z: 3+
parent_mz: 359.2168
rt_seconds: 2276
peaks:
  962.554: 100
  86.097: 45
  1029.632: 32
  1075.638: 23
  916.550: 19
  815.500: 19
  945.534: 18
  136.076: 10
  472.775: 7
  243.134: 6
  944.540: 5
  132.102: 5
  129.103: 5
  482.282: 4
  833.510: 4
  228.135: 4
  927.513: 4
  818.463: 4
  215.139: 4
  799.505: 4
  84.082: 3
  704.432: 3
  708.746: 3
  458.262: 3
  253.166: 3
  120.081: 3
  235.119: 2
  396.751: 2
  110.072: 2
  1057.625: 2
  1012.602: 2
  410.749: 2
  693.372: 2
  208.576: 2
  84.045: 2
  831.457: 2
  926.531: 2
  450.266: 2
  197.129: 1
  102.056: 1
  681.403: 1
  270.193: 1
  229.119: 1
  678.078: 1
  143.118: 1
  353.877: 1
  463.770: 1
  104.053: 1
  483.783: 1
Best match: IRFGGRKEI
Confidence: 90%
Alternatives: n/a
Modifications: none
Formula: C48H82N16O12
Precursor mass error: -1.2 ppm
Explained intensity: 71%
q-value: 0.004
Species: Homo sapiens
Ions assigned: y8 at 962.554, immonium L/I at 86.097, parent at 1075.638, a8 at 916.550, b7 at 815.500, y8-NH3 at 945.534, b8 2+ at 472.775, y2-H2O at 243.134, b8 at 944.540, y1 at 132.102, b8-NH3 at 927.513, immonium K-NH3 at 84.082, b2-NH3 at 253.166, immonium F at 120.081, immonium E-H2O at 84.045, b8-H2O at 926.531, immonium E at 102.056, b2 at 270.193, b8-H2O 2+ at 463.770

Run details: The sample was obtained from Homo sapiens. Sample details: material: lung tumor tissue; clinical group: non-small cell lung carcinoma; extract: MHC class I immunoprecipitation (W6/32), eluted peptides. Sample preparation did not include digestion with a protease. Data acquired on orbitrap.